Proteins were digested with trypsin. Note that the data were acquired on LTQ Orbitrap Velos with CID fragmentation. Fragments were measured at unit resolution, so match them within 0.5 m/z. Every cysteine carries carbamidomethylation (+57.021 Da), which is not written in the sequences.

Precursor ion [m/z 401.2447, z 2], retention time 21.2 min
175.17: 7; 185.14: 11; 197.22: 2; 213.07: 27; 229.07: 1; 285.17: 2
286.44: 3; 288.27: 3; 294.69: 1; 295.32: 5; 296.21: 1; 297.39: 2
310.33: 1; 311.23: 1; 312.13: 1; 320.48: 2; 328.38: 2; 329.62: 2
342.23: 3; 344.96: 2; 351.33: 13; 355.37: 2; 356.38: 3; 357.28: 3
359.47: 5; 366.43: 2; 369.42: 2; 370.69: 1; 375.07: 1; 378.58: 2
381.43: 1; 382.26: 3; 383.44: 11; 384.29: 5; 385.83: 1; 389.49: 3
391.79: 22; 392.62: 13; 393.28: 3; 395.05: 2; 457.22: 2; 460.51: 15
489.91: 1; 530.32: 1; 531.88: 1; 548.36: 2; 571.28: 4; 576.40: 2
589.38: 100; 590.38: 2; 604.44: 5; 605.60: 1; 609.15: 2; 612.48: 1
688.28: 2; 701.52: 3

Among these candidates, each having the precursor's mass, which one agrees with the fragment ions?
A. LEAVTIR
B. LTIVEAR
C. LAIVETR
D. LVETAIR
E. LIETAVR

D, that is, LVETAIR.

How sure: confident, 99%
Fragment matches:
175.17	y1+
185.14	a2+
213.07	b2+
288.27	y2+
295.32	y5++
460.51	y4+
571.28	y5-H2O+
589.38	y5+
590.38	y5+ M+1